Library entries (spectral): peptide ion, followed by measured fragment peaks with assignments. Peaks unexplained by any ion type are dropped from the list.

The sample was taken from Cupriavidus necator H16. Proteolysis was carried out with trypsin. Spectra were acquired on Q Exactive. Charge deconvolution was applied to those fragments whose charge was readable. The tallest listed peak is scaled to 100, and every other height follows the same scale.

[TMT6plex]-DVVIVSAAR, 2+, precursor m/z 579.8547
112.0878	4	immonium R-NH3
158.0932	7	y1-NH3
159.0774	2	int. SA
169.0979	2	int. VS-H2O
175.1199	27	y1
187.1086	1	int. VS
199.1450	1	int. VV
213.1607	2	int. VI
229.1307	7	y2-NH3
230.1713	17	cleaved tag
246.1572	2	y2
300.1680	2	y3-NH3
312.2292	1	int. VVI
317.1935	1	y3
345.1987	15	b1
358.2303	2	y7²⁺
387.2001	2	y4-NH3
416.2721	4	a2
444.2672	10	b2
486.2675	1	y5-NH3
503.2949	3	y5
515.3399	2	a3
543.3356	22	b3
616.3792	5	y6
656.4194	21	b4
715.4478	6	y7
755.4884	9	b5
814.5163	13	y8
824.5081	5	b6-H2O
842.5203	4	b6
895.5466	4	b7-H2O
913.5598	1	b7
984.5923	2	b8
1158.7068	100	precursor
Match probability: 99%

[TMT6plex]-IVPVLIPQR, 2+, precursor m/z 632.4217
112.0877	2	immonium R-NH3
169.1341	4	int. VP-CO
175.1197	19	y1
197.1291	7	int. VP
198.1246	1	int. PQ-CO
226.1193	9	int. PQ
230.1711	43	cleaved tag
286.1519	3	y2-NH3
296.1975	1	int. VPV
310.2136	12	int. PVL
315.2605	23	a1
343.2554	44	b1
383.2048	22	y3-NH3
400.2316	13	y3
409.2823	2	int. VPVL
414.3287	6	a2
423.2978	3	int. PVLI
442.3239	33	b2
496.2885	1	y4-NH3
513.3154	3	y4
539.3777	3	b3
610.4533	2	a4
626.3992	4	y5
638.4445	13	b4
723.5339	3	a5
725.4682	2	y6
751.5287	20	b5
805.4949	1	y7-NH3
822.5203	45	y7
836.6192	1	a6
864.6124	9	b6
921.5884	19	y8
1263.8367	100	precursor
Match probability: 99%

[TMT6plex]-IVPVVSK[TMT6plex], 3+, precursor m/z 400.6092
230.1713	52	cleaved tag
315.2607	14	a1
343.2558	37	b1
376.2772	25	y1
414.3292	5	a2
442.3242	100	b2
463.3092	61	y2
539.3768	8	b3
562.3776	24	y3
610.4507	10	a4
638.4454	25	b4
Match probability: 99%

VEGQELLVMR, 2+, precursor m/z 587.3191
101.0720	5	immonium Q
102.0561	15	immonium E
158.0934	5	y1-NH3
175.1202	30	y1
186.0887	17	int. GQ
201.1248	74	a2
229.1199	38	b2
243.1356	5	int. EL
258.1105	5	int. QE
289.1348	8	y2-NH3
297.1212	11	int. EGQ-H2O
306.1614	17	y2
315.1317	10	int. EGQ
405.2305	22	y3
428.2168	5	int. GQEL
435.7487	5	y7-H2O²⁺
518.3149	34	y4
631.3987	33	y5
760.4418	38	y6
871.4738	4	y7-NH3
888.5001	8	y7
928.4937	6	y8-NH3
945.5219	100	y8
1056.5518	10	y9-H2O
1074.5643	23	y9
Match probability: 99%

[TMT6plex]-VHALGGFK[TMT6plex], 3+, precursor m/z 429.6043
110.0724	62	immonium H
120.0818	45	immonium F
143.1189	7	int. LG-CO
157.1346	9	int. AL-CO
171.1140	3	int. LG
185.1298	3	int. AL
209.1046	3	int. HA
230.1718	71	cleaved tag
233.6541	100	b2²⁺
301.2455	21	a1
329.2409	52	b1
376.2779	58	y1
438.3049	10	a2
466.3001	84	b2
506.3199	9	y2-NH3
509.3426	14	a3
523.3471	13	y2
537.3375	57	b3
580.3682	18	y3
637.3896	65	y4
707.4442	4	b5
750.4736	9	y5
Match probability: 99%